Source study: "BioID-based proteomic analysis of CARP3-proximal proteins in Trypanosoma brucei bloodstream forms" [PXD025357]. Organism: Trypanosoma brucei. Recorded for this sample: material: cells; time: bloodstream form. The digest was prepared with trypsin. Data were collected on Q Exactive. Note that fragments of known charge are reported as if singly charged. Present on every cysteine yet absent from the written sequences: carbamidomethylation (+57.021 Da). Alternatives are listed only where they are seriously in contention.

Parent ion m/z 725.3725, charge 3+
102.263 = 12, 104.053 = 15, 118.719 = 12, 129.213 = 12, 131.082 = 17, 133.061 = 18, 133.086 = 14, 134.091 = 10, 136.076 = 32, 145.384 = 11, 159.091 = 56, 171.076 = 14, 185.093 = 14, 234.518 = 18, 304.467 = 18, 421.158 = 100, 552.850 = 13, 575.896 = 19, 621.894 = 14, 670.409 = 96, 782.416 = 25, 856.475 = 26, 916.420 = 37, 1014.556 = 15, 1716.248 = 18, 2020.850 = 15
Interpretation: LTASEELGDLMSAADPELAIK - tentative
Observed mass: 2173.096 Da
Peak labels:
104.053 → imm. M
670.409 → y6
856.475 → y8
916.420 → b9
1014.556 → y10